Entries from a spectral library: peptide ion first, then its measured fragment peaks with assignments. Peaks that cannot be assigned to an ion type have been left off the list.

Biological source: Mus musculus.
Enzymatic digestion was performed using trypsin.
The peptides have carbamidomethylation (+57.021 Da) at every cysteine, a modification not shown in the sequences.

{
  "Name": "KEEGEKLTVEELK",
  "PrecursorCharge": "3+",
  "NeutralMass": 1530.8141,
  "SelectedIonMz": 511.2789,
  "peak_mz": [102.055,129.102,130.086,147.113,173.128,201.123,215.139,240.134,259.092,260.197,358.160,371.229,398.713,399.207,459.208,500.270,505.605,518.281,556.224,617.350,628.838,637.845,684.321,693.360,701.345,702.361,718.397,831.480],
  "h": [8,100,20,34,9,8,6,12,9,31,6,7,6,9,8,6,15,17,7,22,7,7,6,11,17,13,50,15],
  "ann": ["immonium E","y1-H2O","y1-NH3","y1","int. TV-CO","int. TV","int. LT","b2-H2O","int. EE","y2","int. VEE","y3-H2O","b7-H2O++","b7-NH3++","int. TVEE","y4-H2O","parent-NH3+++","y4","b5-NH3","y5","y11-H2O++","y11++","b6-NH3","b12++","b6","y12++","y6","y7"]
}
Conf.: almost certain, 99%

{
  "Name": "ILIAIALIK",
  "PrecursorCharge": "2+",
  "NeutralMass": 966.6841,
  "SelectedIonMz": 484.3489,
  "peak_mz": [129.102,130.086,147.113,157.133,185.128,199.180,227.175,256.165,260.197,298.212,369.249,373.280,411.296,444.318,557.402,595.417,628.438,741.523,854.614],
  "h": [8,4,13,4,9,100,44,9,12,15,36,8,6,10,11,7,31,43,8],
  "ann": ["y1-H2O","y1-NH3","y1","int. IA-CO","int. IA","a2","b2","int. AIA","y2","int. LIA","int. IAIA","y3","b4","y4","y5","b6","y6","y7","y8"]
}
Conf.: almost certain, 99%

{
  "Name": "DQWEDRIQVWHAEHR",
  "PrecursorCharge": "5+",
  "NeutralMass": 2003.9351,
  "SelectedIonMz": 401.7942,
  "peak_mz": [101.071,110.072,159.092,175.119,227.066,244.092,312.178,325.162,409.688,418.201,441.221,482.916,512.257,523.252,525.930,526.264,649.315],
  "h": [15,57,100,47,14,19,36,62,13,27,20,23,68,28,40,43,37],
  "ann": ["immonium Q","immonium H","immonium W","y1","b2-NH3","b2","y2","y5++","y6-NH3++","y6++","y3","y11+++","y4","y8-NH3++","y12+++","y12+++ 13C","y5"]
}
Conf.: almost certain, 99%